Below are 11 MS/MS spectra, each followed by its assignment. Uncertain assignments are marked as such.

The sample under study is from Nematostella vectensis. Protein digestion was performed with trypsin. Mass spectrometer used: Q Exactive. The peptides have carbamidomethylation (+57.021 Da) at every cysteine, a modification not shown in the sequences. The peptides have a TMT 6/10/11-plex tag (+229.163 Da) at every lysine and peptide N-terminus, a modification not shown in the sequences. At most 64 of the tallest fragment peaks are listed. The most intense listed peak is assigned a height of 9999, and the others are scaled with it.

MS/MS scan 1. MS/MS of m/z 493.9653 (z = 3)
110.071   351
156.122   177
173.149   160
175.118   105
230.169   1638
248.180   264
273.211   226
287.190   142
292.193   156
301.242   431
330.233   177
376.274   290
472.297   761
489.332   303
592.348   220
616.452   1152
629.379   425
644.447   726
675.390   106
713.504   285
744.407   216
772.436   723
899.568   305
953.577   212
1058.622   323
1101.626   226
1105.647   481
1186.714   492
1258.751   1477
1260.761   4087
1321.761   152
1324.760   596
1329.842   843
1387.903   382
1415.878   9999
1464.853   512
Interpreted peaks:
y1: 376.274
y3: 592.348
b1: 287.190
b2: 644.447
y4-CH4SO: 675.390
y5-CH4SO: 772.436
b5-CH4SO: 953.577
a2: 616.452
a3: 713.504
cleaved tag: 230.169
Match: GKPM[Oxidation]ESK
Match probability: 45%

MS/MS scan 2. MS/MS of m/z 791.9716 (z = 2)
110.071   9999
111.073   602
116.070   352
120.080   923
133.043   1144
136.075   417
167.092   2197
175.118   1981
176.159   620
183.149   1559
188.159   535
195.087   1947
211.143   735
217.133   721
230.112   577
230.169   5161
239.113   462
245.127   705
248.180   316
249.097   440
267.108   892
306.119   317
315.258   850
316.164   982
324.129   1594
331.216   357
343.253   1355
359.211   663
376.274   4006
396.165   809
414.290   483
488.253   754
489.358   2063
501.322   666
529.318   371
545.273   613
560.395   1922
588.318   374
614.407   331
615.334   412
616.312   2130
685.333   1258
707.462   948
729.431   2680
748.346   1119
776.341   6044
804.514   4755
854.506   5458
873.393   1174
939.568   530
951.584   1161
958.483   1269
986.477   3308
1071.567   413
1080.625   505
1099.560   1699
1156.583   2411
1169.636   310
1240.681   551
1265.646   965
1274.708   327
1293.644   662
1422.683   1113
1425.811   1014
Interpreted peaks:
y1: 175.118
y7: 854.506
y11: 1240.681
b1: 343.253
b2: 414.290
b3: 501.322
b4: 614.407
b5: 729.431
b7: 939.568
a1: 315.258
cleaved tag: 230.169
Match: LASLDPLVLQER
Match probability: 85%
Mods: only the fixed ones | Error: -0.4 ppm

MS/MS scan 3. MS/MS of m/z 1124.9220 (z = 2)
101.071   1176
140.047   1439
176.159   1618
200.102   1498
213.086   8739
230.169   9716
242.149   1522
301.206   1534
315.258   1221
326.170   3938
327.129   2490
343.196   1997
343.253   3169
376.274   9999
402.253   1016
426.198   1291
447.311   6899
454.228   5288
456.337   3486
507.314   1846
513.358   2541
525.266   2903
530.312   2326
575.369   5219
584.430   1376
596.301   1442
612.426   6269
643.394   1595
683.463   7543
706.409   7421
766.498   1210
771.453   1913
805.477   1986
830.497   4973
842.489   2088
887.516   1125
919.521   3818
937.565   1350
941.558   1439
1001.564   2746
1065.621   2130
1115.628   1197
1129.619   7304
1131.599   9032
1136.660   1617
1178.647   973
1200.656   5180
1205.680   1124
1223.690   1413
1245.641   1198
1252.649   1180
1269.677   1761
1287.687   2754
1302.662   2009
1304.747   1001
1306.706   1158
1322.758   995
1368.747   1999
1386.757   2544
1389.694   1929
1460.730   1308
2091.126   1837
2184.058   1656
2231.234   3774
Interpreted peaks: nothing assigned
Match: unidentified

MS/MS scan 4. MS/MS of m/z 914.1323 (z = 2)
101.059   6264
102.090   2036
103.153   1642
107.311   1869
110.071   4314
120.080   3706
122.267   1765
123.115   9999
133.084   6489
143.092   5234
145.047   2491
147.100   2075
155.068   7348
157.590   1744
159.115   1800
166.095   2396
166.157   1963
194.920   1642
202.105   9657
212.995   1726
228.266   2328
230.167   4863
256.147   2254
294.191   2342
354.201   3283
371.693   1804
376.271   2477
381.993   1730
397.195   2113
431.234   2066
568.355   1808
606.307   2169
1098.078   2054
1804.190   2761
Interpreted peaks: nothing assigned
Match: none found

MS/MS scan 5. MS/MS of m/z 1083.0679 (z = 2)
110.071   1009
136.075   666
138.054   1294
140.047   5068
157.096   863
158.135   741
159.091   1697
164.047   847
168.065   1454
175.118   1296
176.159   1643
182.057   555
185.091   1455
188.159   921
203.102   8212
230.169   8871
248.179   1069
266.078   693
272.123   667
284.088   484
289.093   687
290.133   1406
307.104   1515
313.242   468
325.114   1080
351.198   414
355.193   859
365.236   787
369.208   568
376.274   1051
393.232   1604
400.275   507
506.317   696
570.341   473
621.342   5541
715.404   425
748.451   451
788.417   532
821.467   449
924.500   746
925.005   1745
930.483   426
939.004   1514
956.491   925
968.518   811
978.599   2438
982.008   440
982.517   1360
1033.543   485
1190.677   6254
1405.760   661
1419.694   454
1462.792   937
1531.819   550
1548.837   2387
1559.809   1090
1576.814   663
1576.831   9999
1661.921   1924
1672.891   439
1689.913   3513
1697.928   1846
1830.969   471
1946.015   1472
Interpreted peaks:
y2: 203.102
y3: 290.133
b1: 393.232
b2: 506.317
b3: 621.342
b4: 978.599
b6: 1190.677
b8: 1405.760
b9: 1462.792
b10: 1576.831
b11: 1689.913
b13^2: 982.008
y2-H2O: 185.091
y3-H2O: 272.123
b10-NH3: 1559.809
b11-NH3: 1672.891
b13-NH3: 1946.015
a1: 365.236
a10: 1548.837
a11: 1661.921
internal DKP: 570.341
immonium Y: 136.075
immonium W: 159.091
cleaved tag: 230.169
Match: YLDKPDTNGNIWSPS
Match probability: 99%
Mods: only the fixed ones | Error: +0.3 ppm

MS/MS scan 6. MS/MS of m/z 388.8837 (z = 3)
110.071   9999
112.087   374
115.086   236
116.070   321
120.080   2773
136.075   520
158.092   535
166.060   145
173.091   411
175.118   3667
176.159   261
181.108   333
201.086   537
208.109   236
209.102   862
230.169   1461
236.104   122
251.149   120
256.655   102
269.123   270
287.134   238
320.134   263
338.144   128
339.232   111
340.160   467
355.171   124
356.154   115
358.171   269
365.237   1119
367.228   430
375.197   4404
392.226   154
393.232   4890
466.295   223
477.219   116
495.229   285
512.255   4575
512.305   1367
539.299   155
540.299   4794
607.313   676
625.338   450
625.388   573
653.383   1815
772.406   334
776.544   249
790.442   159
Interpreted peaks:
y1: 175.118
y3: 375.197
y4: 512.255
y5: 625.338
y6: 772.406
b1: 393.232
b2: 540.299
b3: 653.383
b4: 790.442
y1-NH3: 158.092
y2-NH3: 287.134
y3-NH3: 358.171
y4-NH3: 495.229
a1: 365.237
a2: 512.305
a3: 625.388
internal AE-CO: 173.091
internal HA-CO: 181.108
internal AE: 201.086
internal HA: 209.102
internal LH: 251.149
internal HAE-H2O: 320.134
internal HAE: 338.144
immonium H: 110.071
immonium R-NH3: 112.087
immonium F: 120.080
immonium Y: 136.075
cleaved tag: 230.169
Match: YFLHAER
Match probability: 90%
Mods: only the fixed ones | Error: +0.2 ppm

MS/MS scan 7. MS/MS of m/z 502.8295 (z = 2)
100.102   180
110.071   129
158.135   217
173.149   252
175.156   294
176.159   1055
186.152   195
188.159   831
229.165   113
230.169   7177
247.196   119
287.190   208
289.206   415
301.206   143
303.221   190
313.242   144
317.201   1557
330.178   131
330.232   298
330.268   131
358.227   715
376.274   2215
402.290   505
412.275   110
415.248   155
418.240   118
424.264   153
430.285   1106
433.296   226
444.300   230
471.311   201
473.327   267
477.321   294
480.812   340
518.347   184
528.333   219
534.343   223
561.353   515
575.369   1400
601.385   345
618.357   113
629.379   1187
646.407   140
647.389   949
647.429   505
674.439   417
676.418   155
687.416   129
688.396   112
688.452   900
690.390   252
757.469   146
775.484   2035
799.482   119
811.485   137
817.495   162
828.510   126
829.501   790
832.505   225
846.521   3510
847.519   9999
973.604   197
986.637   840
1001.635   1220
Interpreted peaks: nothing assigned
Match: no reliable match

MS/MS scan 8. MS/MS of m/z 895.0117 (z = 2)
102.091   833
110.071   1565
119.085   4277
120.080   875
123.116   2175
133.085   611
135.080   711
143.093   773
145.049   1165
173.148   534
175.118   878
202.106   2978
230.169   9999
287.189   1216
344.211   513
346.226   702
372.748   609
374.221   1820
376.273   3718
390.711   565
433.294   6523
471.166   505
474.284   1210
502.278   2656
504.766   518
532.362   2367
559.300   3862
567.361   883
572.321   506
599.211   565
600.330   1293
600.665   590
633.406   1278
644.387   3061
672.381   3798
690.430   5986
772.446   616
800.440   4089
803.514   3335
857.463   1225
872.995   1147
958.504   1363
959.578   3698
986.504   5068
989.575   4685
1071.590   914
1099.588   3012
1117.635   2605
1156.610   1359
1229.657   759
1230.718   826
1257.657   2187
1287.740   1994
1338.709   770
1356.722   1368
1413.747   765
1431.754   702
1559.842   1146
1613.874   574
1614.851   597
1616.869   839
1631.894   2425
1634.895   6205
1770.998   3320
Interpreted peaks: nothing assigned
Match: no reliable match

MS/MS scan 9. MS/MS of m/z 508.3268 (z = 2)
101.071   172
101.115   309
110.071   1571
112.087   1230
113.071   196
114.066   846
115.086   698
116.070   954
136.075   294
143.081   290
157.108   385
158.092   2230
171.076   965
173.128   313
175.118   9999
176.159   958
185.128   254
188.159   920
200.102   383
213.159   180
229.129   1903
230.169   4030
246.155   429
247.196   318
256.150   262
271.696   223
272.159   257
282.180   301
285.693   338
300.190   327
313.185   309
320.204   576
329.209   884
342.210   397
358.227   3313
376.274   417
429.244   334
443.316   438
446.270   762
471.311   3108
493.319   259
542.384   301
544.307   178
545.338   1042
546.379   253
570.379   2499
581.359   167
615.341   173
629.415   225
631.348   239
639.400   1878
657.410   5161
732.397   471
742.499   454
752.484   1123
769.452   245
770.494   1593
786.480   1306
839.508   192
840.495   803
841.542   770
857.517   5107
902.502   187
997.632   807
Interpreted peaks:
y1: 175.118
y2: 246.155
y4: 446.270
y5: 545.338
b1: 358.227
b2: 471.311
b3: 570.379
b4: 657.410
b5: 770.494
y1-H2O: 157.108
y1-NH3: 158.092
y2-NH3: 229.129
y3-NH3: 342.210
y4-NH3: 429.244
b4-H2O: 639.400
b5-H2O: 752.484
a2: 443.316
a3: 542.384
a4: 629.415
a5: 742.499
internal LA: 185.128
internal LV: 213.159
internal SLA: 272.159
internal LVS-H2O: 282.180
internal LVS: 300.190
immonium Q: 101.071
immonium R-NH3: 112.087
cleaved tag: 230.169
Match: QLVSLAR
Match probability: 85%
Mods: only the fixed ones | Error: +0.2 ppm

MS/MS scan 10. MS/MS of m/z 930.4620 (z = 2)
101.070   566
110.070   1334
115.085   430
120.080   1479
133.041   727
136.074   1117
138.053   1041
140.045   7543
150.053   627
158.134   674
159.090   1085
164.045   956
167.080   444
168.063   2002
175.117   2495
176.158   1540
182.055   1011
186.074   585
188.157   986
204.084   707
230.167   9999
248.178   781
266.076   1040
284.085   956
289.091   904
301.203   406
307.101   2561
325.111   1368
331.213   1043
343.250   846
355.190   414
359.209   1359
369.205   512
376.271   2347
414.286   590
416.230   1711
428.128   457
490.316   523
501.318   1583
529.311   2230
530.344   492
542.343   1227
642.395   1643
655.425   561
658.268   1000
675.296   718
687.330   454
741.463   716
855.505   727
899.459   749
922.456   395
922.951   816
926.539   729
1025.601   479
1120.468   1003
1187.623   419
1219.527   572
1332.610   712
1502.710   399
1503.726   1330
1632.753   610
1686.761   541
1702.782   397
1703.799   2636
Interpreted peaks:
y1: 175.117
y5: 675.296
b1: 359.209
b2: 416.230
b3: 529.311
b4: 642.395
b5: 741.463
b6: 855.505
b7: 926.539
b8: 1025.601
y5-NH3: 658.268
a1: 331.213
a3: 501.318
immonium C(cam): 133.041
immonium W: 159.090
cleaved tag: 230.167
Match: EGILVNAVCPGWCR
Match probability: 90%
Mods: only the fixed ones | Error: -15.6 ppm

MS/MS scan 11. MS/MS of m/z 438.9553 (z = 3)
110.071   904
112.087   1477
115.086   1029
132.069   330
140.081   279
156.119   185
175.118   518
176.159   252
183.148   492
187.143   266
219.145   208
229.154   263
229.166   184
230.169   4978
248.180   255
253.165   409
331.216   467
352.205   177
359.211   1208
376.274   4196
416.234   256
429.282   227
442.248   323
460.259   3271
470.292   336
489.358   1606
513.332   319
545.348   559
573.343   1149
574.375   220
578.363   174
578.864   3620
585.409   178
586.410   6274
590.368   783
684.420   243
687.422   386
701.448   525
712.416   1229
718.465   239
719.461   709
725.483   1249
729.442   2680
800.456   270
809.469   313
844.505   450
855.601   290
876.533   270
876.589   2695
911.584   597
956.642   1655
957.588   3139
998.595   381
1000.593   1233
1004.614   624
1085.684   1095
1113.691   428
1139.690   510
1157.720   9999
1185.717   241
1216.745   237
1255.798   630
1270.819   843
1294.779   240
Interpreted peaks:
y1: 376.274
y2: 489.358
y3: 586.410
y5: 855.601
y6: 956.642
b1: 359.211
b2: 460.259
b3: 573.343
b4: 729.442
b6^2: 470.292
y4-NH3: 725.483
b2-H2O: 442.248
b4-NH3: 712.416
b5-NH3: 809.469
a1: 331.216
a3: 545.348
a4: 701.448
immonium R-NH3: 112.087
cleaved tag: 230.169
Match: ETIRPLK
Match probability: 90%
Mods: only the fixed ones | Error: +0.3 ppm